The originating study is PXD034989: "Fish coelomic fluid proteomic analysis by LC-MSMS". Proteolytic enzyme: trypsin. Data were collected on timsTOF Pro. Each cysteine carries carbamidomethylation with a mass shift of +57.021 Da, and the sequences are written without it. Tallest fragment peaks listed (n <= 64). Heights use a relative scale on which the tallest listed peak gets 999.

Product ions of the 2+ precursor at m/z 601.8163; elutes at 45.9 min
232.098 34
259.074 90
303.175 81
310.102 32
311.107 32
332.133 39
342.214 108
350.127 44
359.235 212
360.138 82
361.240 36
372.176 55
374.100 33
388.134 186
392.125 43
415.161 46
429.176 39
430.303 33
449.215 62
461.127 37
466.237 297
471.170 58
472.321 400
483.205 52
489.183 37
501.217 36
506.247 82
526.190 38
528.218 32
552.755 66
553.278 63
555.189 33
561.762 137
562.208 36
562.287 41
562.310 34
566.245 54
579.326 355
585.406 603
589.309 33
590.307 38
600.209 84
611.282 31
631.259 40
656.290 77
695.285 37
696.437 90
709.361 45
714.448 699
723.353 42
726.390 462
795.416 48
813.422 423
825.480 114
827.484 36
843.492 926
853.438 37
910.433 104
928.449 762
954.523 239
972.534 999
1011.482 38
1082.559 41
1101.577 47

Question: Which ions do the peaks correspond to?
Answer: 359.235 (y3) | 472.321 (y4) | 585.406 (y5) | 714.448 (y6) | 843.492 (y7) | 972.534 (y8) | 1101.577 (y9) | 360.138 (b3) | 489.183 (b4) | 342.214 (y3-NH3) | 696.437 (y6-H2O) | 825.480 (y7-H2O) | 954.523 (y8-H2O) | 471.170 (b4-H2O) | 600.209 (b5-H2O) | 372.176 (int EEL) | 388.134 (int EEE) | 501.217 (int EEEL)

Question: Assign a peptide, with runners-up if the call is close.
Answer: TEEEELILAR
Conf.: very high

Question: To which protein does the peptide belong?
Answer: Complement C3 (LOC113049641, A0A6P6K6U1, Carassius auratus), residues 728 to 737 (not unique: other genes encoding it, 9).

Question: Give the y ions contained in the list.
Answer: y3, y4, y5, y6, y7, y8 and y9.